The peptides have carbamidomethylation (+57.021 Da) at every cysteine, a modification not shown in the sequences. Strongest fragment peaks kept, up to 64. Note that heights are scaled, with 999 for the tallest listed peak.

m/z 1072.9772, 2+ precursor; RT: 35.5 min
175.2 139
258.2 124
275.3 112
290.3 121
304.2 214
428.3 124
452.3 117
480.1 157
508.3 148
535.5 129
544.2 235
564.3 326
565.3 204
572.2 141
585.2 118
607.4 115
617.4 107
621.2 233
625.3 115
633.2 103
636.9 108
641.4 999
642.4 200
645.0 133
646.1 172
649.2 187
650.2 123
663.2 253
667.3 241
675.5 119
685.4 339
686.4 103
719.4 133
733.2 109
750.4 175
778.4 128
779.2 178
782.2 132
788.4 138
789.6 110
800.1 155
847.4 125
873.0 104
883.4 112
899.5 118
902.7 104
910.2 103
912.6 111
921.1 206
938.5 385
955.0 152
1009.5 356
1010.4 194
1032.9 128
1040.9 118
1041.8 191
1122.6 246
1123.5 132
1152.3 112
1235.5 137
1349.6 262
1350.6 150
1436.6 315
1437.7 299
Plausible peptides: {"GVM(ox)MHHSNLIAGMTGQCER": "tentative", "GVMM(ox)HHSNLIAGMTGQCER": "tentative"}
Source protein: Long-chain-fatty-acid--CoA ligase 4 (ACSL4, O60488)
Location: 287-305
Organism: Homo sapiens
Fragment annotation for the leading candidate: 175.2: y1 | 649.2: y5 | 750.4: y6 | 938.5: y8 | 1009.5: y9 | 1122.6: y10 | 1349.6: y12 | 675.5: y12^2+ | 1436.6: y13 | 572.2: b5 | 778.4: b7-H2O | 544.2: a5 | 304.2: y2 or b3 | 1010.4: y9 isotope | 1123.5: y10 isotope | 1350.6: y12 isotope | 1437.7: y13 isotope

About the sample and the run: Sampled organism(s): Homo sapiens. Experimental condition: run type: fraction series; strain: HCCLM3; material: cultured cells; health: hepatocellular carcinoma; medium: DMEM with 10% fetal bovine serum; extract: whole-cell lysate tryptic peptides, high-pH reversed-phase fractionated; fraction: 6. Proteins were cut into peptides with trypsin. Acquisition details: instrument Q Exactive HF, fragmentation HCD. Low-resolution MS/MS; allow 0.5 m/z on fragment masses.